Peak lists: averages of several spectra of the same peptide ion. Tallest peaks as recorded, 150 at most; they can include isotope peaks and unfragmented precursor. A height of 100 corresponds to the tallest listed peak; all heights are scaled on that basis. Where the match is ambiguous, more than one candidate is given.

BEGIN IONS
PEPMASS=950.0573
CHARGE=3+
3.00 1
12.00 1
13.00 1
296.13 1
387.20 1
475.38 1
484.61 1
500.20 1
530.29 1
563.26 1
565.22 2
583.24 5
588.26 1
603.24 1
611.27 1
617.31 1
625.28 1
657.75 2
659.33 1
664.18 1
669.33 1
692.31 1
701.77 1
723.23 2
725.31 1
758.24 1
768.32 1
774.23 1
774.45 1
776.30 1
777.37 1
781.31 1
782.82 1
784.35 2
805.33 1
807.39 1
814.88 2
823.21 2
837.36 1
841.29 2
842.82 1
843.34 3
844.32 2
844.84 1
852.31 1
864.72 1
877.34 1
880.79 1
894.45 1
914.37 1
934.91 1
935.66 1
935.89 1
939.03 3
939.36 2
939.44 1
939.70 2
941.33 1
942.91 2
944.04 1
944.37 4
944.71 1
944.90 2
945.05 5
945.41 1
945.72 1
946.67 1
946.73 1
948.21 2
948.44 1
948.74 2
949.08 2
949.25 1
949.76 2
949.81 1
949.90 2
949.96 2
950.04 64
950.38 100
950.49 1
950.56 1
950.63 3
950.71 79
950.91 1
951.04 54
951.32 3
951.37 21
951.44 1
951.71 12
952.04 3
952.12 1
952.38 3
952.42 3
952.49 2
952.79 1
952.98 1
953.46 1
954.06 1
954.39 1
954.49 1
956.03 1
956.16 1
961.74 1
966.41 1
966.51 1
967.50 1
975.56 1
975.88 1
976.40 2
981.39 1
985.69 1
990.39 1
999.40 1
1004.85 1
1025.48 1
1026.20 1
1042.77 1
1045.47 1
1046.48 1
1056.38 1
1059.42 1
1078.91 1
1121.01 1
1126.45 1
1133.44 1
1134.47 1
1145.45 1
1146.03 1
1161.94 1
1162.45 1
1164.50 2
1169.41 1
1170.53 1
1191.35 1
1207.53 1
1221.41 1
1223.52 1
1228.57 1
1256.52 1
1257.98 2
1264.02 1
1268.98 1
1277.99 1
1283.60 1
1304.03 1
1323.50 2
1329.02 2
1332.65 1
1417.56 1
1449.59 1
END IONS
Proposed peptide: GHTETGSIDHEPWSFGEEC(cam)EEVC(cam)R
Assignment confidence: 0.90
PTMs: carbamidomethylation on C19 and carbamidomethylation on C23
Explained intensity: 38%
Bond coverage: 10 of 23
Matched peaks: b3 (296.13) | y4 (563.26) | b6-H2O (565.22) | b6 (583.24) | y10 2+ (657.75) | y5 (692.31) | y13 2+ (842.82) | y6 (852.31) | precursor-H2O 3+ (944.04) | precursor-NH3 3+ (944.37) | precursor-NH3 3+ M+1 (944.71) | precursor 3+ (950.04) | precursor 3+ M+1 (950.38) | y15 2+ (975.88) | y7 (981.39) | b19 2+ (1078.91) | y18 2+ (1133.44) | b20-H2O 2+ (1134.47) | y19 2+ (1161.94) | y19 2+ M+1 (1162.45) | b11 (1164.50)

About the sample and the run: Sample origin: Zea mays. Fragmentation = CID.